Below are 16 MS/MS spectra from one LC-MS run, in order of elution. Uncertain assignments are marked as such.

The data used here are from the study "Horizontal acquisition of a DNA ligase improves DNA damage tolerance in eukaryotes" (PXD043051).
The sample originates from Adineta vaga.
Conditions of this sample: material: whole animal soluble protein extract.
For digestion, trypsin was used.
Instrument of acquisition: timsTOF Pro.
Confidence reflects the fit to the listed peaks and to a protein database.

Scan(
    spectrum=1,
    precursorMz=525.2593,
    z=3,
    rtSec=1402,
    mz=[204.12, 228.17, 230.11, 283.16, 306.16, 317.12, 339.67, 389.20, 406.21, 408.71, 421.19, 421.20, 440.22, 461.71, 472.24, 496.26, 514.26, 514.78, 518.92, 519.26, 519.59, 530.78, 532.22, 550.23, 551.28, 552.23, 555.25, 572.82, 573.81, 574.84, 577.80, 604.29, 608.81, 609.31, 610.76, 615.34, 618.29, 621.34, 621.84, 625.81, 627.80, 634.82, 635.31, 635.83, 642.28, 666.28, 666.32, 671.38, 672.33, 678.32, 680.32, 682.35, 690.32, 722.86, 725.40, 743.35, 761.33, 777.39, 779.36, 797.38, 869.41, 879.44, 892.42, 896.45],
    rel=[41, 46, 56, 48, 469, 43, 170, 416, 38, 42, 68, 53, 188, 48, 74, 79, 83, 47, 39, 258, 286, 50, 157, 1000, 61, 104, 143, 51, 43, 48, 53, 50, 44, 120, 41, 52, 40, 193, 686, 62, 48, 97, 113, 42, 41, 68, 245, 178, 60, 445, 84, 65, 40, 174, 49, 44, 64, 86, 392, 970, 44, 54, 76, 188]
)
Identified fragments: 550.23 -> y4+, 797.38 -> b7+, 306.16 -> y2+, 678.32 -> y5+, 389.20 -> y6++, 779.36 -> b7-H2O+, 519.59 -> prec-H2O+++ M+1, 519.26 -> prec-H2O+++, 666.32 -> y11++, 896.45 -> b8+, 339.67 -> y5++, 532.22 -> y4-H2O+, 777.39 -> y6+, 514.26 -> b4+, 892.42 -> y7+, 472.24 -> internal DVKE, 421.19 -> y3+, 682.35 -> b6+, 625.81 -> b11-H2O++, 228.17 -> internal VK, 608.81 -> y10++, 406.21 -> y10+++
Peptide candidates:
#1 E(me)VDRPADVKEDMR (0.40)
#2 EVD(me)RPADVKEDMR (0.35)
#3 another sequence or form (0.25)
Localization is not certain.

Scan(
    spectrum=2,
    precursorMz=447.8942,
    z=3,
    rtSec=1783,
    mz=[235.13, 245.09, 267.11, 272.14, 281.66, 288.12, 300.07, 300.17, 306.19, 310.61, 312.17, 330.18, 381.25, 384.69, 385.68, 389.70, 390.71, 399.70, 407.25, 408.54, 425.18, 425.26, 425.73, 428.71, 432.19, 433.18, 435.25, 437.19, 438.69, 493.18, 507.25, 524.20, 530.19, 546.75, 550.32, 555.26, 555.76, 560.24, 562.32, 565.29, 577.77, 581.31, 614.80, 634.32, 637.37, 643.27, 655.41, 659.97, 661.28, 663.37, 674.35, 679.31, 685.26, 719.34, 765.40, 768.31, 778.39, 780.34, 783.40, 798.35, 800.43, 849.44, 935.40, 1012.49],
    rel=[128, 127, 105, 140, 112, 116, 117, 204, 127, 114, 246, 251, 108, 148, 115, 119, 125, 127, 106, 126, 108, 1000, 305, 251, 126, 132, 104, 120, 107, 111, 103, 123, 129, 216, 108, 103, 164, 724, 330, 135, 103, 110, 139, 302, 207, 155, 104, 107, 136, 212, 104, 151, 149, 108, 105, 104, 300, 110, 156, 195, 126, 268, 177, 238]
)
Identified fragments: 425.26 -> y3+, 562.32 -> y4+, 778.39 -> y6+, 849.44 -> y7+, 330.18 -> b3+, 312.17 -> y2+, 1012.49 -> y8+, 663.37 -> y5+, 679.31 -> b6+, 614.80 -> y10++, 389.70 -> y6++, 288.12 -> internal ADT, 281.66 -> y4++, 407.25 -> y3-H2O+
Peptide candidates:
#1 LFS(-h2o)YADTHLHR (0.85)
#2 another sequence or form (0.15)

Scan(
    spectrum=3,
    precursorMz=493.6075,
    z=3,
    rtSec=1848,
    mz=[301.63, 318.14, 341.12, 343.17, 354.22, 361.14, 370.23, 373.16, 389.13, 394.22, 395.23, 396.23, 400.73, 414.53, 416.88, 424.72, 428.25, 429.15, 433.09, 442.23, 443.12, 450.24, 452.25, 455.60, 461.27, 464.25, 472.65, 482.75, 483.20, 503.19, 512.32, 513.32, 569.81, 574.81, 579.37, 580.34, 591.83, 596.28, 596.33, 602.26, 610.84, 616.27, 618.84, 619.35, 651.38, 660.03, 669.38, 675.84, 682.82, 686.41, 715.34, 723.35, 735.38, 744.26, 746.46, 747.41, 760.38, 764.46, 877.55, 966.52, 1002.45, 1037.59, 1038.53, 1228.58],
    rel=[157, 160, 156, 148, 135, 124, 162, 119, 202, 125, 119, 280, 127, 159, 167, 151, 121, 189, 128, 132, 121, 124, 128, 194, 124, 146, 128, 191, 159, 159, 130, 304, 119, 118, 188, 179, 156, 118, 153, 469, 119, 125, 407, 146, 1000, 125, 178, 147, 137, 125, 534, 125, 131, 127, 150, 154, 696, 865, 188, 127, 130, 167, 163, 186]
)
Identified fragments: 651.38 -> y5+, 764.46 -> y6+, 715.34 -> b6+, 602.26 -> b5+, 877.55 -> y7+, 580.34 -> y4+, 1037.59 -> y8+, 301.63 -> b5++, 746.46 -> y6-H2O+, 442.23 -> b4+, 395.23 -> y3+, 569.81 -> y9++
Peptide candidates:
#1 DKPTC(cam)ILAK(cam)TFK (0.70)
#2 another sequence or form (0.30)

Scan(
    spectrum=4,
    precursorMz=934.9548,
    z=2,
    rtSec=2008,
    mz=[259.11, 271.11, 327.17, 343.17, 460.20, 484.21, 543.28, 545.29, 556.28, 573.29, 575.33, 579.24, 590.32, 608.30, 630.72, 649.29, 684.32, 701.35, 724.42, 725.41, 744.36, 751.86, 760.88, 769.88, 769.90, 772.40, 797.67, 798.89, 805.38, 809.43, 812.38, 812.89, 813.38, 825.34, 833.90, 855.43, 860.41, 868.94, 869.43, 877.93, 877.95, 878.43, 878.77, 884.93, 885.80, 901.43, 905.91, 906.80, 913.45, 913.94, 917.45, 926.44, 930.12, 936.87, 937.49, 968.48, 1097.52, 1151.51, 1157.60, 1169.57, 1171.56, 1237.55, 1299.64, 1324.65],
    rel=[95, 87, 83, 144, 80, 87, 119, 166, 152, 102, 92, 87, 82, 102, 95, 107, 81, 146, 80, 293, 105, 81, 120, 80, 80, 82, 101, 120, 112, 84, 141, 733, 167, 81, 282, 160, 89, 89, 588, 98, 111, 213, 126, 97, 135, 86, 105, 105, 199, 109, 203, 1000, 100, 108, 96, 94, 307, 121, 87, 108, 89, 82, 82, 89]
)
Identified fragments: 926.44 -> prec-NH3++, 1097.52 -> y9+, 833.90 -> y14++, 545.29 -> a5+, 701.35 -> b6+, 812.38 -> b14++, 760.88 -> y13-NH3++, 573.29 -> b5+, 968.48 -> y8+, 860.41 -> b15-NH3++, 868.94 -> b15++, 901.43 -> b8+, 772.40 -> b7+, 684.32 -> b6-NH3+, 460.20 -> b4+, 724.42 -> y6+
Peptide candidates:
#1 TTEQLQAEEDKVNHLN (0.99)

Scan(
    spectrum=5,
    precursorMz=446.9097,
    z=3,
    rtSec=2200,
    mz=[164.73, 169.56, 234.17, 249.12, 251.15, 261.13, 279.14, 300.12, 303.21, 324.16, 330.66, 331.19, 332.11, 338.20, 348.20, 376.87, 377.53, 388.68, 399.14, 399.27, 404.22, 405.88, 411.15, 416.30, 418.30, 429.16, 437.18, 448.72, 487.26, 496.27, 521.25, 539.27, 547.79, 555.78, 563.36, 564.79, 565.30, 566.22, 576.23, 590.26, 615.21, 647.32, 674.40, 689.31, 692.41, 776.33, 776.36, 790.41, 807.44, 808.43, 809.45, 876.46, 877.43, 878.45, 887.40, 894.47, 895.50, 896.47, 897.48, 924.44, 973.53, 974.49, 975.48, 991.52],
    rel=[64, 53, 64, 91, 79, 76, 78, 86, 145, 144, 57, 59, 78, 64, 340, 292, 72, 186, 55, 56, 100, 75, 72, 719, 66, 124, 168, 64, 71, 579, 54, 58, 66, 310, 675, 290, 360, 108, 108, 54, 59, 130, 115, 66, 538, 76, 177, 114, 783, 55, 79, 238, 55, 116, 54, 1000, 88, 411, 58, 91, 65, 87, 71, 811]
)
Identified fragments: 894.47 -> y7+, 991.52 -> y8+, 807.44 -> y6+, 416.30 -> y3+, 563.36 -> y4+, 496.27 -> y8++, 692.41 -> y5+, 565.30 -> y9++ M+1, 348.20 -> b3+, 555.78 -> y9-H2O++, 376.87 -> y9+++, 564.79 -> y9++, 876.46 -> y7-H2O+, 388.68 -> b7++, 776.36 -> b7+, 303.21 -> y2+, 324.16 -> b6++, 647.32 -> b6+, 429.16 -> internal PSDE, 674.40 -> y5-H2O+, 790.41 -> y6-NH3+, 576.23 -> internal PSDEF, 404.22 -> y6++, 974.49 -> y8-NH3+, 300.12 -> internal PSD, 251.15 -> internal IH, 332.11 -> internal SDE, 487.26 -> y8-H2O++, 689.31 -> internal PSDEFL, 973.53 -> y8-H2O+, 399.27 -> y3-NH3+, 877.43 -> y7-NH3+
Peptide candidates:
#1 PIHPSDEFLKR (0.99)

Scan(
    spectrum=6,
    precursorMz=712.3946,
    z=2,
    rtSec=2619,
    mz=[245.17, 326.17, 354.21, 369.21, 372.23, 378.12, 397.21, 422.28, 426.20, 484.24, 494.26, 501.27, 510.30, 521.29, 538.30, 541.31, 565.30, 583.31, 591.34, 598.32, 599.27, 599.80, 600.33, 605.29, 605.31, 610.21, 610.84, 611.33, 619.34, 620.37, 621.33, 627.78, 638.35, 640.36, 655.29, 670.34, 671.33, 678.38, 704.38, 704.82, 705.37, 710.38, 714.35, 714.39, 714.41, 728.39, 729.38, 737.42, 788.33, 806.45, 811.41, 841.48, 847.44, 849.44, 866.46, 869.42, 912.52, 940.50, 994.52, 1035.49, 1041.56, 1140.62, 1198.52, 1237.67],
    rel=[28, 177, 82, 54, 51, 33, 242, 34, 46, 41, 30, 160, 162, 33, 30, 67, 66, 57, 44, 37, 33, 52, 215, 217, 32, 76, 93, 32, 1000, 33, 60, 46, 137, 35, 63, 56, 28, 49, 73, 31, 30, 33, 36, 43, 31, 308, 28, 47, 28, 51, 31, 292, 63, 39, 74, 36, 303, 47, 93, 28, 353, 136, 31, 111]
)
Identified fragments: none
Peptide candidates: unidentified

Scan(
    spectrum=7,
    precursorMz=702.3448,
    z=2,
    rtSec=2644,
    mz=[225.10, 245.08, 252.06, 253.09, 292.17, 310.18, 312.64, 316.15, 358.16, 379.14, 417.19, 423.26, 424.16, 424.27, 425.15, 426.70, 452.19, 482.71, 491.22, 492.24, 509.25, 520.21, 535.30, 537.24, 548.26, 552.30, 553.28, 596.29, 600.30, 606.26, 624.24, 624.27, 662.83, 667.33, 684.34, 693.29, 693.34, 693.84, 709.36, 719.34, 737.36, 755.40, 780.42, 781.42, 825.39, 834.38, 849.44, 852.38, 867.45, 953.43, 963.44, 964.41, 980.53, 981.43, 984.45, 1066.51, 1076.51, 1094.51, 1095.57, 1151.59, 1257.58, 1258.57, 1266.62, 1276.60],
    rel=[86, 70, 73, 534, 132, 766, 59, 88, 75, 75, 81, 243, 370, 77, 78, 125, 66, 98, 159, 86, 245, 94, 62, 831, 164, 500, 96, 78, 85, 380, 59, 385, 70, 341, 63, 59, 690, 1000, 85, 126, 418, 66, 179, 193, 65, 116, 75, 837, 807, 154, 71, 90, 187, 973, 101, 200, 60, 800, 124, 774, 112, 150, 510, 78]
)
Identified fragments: none
Peptide candidates: no peptide assigned

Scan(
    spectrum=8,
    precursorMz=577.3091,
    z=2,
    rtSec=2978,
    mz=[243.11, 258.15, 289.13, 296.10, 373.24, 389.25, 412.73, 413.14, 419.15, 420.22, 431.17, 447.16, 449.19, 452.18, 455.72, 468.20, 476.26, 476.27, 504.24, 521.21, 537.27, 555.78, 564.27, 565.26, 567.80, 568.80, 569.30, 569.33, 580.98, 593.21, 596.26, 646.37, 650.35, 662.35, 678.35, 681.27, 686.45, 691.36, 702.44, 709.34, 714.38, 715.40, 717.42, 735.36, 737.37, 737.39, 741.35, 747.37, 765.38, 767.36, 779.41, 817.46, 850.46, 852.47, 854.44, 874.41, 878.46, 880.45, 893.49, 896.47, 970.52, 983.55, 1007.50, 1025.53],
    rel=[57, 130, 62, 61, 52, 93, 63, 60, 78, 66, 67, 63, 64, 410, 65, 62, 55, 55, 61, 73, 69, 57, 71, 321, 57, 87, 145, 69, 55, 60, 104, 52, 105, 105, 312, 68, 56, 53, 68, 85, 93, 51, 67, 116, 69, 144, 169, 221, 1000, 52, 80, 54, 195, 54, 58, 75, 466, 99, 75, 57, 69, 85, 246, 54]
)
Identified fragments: 765.38 -> b7+, 878.46 -> b8+, 452.18 -> b4+, 565.26 -> b5+, 678.35 -> b6+, 1007.50 -> b9+, 747.37 -> b7-H2O+, 850.46 -> a8+, 737.39 -> a7+, 258.15 -> y2-H2O+, 650.35 -> a6+, 568.80 -> prec-NH3++, 537.27 -> a5+, 702.44 -> y6+, 476.27 -> y4+, 817.46 -> y7+
Peptide candidates:
#1 QPE(-h2o)DLISLEK (0.65)
#2 QPED(-h2o)LISLEK (0.10)
#3 another sequence or form (0.25)
Localization is not certain.

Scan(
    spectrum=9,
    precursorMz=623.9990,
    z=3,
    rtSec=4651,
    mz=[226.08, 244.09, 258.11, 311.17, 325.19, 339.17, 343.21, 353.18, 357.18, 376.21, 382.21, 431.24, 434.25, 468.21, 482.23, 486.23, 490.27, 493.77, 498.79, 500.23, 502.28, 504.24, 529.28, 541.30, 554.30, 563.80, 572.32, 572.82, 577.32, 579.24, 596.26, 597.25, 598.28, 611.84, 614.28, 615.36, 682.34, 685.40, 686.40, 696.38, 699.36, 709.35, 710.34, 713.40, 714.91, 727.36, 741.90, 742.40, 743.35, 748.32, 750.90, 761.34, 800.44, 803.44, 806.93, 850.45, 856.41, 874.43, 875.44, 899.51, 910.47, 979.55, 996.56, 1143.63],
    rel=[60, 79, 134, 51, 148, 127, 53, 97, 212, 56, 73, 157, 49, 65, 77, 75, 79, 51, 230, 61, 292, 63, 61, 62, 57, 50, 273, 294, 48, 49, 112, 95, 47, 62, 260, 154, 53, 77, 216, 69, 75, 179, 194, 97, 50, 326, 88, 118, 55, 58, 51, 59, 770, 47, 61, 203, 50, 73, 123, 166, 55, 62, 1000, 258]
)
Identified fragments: none
Peptide candidates: no confident match

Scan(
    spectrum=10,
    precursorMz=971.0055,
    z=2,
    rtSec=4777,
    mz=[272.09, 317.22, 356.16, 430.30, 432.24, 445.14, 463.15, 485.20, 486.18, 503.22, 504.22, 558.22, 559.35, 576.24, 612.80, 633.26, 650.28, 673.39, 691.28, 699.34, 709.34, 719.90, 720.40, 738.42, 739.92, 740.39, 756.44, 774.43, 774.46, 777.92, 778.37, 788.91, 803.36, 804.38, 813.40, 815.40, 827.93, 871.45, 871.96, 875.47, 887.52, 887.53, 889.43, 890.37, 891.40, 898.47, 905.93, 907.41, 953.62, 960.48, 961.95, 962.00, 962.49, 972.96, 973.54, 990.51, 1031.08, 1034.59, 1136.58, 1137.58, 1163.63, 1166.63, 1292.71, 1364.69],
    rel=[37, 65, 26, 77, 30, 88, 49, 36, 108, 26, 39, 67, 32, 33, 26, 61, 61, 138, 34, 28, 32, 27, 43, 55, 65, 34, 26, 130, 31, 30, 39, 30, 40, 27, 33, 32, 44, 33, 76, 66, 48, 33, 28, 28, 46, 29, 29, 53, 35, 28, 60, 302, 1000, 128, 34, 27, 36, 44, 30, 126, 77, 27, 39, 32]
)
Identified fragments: 962.49 -> prec-NH3++, 962.00 -> prec-H2O++, 673.39 -> y6+, 774.43 -> y7+, 486.18 -> b5-NH3+, 430.30 -> y4+, 1163.63 -> y10+, 317.22 -> y3+, 650.28 -> b6+, 633.26 -> b6-NH3+, 907.41 -> b8+, 887.52 -> y8+, 827.93 -> y14++, 1034.59 -> y9+, 720.40 -> y12++ M+1, 778.37 -> b7+, 485.20 -> b5-H2O+, 871.45 -> y15++, 559.35 -> y5+, 898.47 -> y16-NH3++, 889.43 -> b16-NH3++, 890.37 -> b8-NH3+, 804.38 -> b14-NH3++, 719.90 -> y12++, 503.22 -> b5+, 756.44 -> y7-H2O+
Peptide candidates:
#1 QASTDFKQ(deam)FITNELGLK (0.99)

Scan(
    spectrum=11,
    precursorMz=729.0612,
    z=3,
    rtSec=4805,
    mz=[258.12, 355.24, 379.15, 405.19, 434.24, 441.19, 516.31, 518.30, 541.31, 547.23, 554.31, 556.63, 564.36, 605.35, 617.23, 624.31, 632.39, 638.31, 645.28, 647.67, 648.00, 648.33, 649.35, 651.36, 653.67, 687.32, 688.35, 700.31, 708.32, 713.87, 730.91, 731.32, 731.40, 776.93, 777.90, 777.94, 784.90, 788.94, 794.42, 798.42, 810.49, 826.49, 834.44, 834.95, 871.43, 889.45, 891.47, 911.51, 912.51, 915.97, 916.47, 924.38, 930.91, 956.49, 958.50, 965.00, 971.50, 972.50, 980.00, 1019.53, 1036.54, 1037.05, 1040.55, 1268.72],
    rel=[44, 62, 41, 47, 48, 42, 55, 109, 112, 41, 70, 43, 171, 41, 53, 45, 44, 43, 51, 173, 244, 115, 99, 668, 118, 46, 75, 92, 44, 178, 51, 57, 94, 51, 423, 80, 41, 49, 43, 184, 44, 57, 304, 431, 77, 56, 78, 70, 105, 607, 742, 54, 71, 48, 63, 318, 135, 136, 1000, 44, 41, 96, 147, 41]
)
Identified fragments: none
Peptide candidates: unknown

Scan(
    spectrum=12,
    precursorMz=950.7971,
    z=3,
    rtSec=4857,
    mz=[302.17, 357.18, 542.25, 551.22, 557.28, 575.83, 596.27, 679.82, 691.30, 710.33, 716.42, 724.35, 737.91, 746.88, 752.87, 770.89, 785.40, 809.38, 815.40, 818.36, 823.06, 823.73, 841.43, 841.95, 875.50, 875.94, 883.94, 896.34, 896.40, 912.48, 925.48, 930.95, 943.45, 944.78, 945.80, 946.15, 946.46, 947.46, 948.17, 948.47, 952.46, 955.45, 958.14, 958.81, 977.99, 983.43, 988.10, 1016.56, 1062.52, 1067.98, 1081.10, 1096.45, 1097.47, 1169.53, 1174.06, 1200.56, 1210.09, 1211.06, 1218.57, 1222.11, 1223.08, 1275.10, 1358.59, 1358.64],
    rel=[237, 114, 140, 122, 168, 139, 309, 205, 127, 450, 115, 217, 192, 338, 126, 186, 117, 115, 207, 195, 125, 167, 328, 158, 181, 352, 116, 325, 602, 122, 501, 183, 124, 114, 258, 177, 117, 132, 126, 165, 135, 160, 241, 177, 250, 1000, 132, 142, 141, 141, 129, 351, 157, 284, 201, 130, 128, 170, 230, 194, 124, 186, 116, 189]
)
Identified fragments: 983.43 -> y8+, 896.40 -> y7+, 710.33 -> y6+, 596.27 -> y5+, 1169.53 -> y10+, 302.17 -> b3+, 1174.06 -> y20++, 883.94 -> b16++, 716.42 -> b7+
Peptide candidates:
#1 STILSTIDC(cam)HPEVILSVSWNYNGSR selected as M+2 (0.90)

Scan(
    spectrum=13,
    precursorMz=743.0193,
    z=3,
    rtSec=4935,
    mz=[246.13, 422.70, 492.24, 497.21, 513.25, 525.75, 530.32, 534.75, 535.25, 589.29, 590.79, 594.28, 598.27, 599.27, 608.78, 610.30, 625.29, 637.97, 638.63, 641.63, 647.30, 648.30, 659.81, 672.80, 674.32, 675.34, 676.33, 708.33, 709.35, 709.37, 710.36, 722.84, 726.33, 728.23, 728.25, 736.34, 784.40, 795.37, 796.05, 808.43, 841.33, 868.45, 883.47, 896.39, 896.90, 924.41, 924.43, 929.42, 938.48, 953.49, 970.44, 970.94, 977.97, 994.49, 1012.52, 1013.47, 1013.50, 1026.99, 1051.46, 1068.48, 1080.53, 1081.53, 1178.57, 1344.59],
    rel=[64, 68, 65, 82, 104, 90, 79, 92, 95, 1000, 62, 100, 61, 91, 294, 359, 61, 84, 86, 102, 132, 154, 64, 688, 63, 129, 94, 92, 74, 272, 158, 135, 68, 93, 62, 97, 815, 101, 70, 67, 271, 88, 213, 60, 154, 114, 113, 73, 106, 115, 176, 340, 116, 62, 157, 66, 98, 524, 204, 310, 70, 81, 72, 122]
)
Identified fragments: 784.40 -> y7+, 672.80 -> b11++, 1026.99 -> b17++, 610.30 -> internal PDHFI, 970.94 -> b16++ M+1, 1068.48 -> b9+, 709.37 -> internal PDHFIV, 883.47 -> y8+, 1051.46 -> b9-NH3+, 970.44 -> b16++, 1012.52 -> y9+, 896.90 -> b15++, 1344.59 -> b11+, 924.43 -> b7+, 513.25 -> internal DHFI, 535.25 -> b9++ M+1, 534.75 -> b9++, 599.27 -> b10-H2O++, 525.75 -> b9-H2O++, 497.21 -> internal PDHF, 246.13 -> a2+, 994.49 -> y9-H2O+
Peptide candidates:
#1 C(cam)IFKPDYSGFEVPDHFIVG (0.90)

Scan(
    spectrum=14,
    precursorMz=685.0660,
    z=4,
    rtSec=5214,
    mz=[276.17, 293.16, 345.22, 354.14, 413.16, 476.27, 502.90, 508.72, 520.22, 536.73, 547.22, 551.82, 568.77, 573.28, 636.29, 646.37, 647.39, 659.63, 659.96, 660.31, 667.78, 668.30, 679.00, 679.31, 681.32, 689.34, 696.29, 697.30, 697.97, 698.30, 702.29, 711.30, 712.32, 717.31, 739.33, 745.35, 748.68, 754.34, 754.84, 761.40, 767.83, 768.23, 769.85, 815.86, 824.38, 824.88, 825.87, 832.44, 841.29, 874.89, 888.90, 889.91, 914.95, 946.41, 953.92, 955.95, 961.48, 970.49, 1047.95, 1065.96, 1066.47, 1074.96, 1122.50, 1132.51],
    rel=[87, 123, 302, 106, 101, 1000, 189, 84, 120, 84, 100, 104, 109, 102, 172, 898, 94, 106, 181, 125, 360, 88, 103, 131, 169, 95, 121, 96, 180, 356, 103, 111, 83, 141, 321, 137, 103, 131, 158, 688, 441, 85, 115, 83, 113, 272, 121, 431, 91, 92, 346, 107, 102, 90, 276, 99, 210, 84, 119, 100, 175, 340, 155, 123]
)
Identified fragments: 476.27 -> y4+, 646.37 -> y6+, 761.40 -> y7+, 767.83 -> b13++, 832.44 -> y8+, 667.78 -> b11++, 888.90 -> b15++, 1074.96 -> b19++, 345.22 -> y3+, 961.48 -> y9+, 1066.47 -> b19-NH3++, 1122.50 -> y20++, 679.31 -> b6+, 769.85 -> y14-H2O++, 824.38 -> b14++, 711.30 -> b12++, 702.29 -> b12-H2O++, 1065.96 -> b19-H2O++, 815.86 -> b14-NH3++
Peptide candidates:
#1 IENHQGIQNFDSILEEADGIMVAR + a calcium ion in place of two protons (+37.947 Da) (site open) (0.90)

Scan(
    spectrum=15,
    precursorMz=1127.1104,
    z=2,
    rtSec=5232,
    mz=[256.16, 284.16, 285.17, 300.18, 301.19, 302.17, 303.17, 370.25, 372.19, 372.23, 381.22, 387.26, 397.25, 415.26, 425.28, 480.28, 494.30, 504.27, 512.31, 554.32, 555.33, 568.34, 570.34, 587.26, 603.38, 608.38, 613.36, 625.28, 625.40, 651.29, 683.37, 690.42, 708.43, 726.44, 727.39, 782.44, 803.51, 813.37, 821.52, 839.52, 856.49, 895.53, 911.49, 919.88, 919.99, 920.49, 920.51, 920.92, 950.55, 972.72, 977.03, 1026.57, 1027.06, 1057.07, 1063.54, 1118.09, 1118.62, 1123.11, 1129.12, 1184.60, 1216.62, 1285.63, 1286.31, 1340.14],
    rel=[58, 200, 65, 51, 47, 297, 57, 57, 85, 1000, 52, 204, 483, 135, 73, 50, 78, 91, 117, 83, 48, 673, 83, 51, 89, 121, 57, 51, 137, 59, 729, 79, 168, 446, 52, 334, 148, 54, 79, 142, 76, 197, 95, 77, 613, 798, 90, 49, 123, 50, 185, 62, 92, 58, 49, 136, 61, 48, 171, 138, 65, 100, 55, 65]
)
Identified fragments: none
Peptide candidates: unknown

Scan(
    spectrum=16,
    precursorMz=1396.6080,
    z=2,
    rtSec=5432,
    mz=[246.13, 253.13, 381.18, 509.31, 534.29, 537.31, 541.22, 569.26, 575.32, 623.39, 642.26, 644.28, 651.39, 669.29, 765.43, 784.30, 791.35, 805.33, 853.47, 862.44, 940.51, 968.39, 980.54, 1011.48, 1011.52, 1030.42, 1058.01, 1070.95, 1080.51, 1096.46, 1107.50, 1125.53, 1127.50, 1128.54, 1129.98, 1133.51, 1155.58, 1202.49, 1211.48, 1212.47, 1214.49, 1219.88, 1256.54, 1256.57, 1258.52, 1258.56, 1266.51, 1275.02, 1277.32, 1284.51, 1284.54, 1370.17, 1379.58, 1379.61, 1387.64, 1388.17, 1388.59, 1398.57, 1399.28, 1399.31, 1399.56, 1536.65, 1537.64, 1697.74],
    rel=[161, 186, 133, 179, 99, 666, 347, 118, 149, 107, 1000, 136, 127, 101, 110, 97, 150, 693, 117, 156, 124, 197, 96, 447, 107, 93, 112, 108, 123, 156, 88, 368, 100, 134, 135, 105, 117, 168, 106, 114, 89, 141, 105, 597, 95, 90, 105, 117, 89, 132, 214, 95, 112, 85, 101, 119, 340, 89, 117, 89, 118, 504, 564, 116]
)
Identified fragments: 642.26 -> y5+, 805.33 -> y6+, 537.31 -> b4+, 1256.57 -> b10+, 1537.64 -> y12+ M+1, 1536.65 -> y12+, 1011.48 -> b8+, 1125.53 -> b9+, 541.22 -> y4+, 968.39 -> y7+, 253.13 -> y2+, 509.31 -> a4+, 862.44 -> b7-H2O+, 1096.46 -> y8+, 381.18 -> y3+, 569.26 -> internal PEVDQ, 1275.02 -> y20-NH3++, 765.43 -> b6+, 1211.48 -> y9+, 1107.50 -> b9-H2O+
Peptide candidates:
#1 IIYFIDDMNMPEVDQYYTC(cam)QPH (0.99)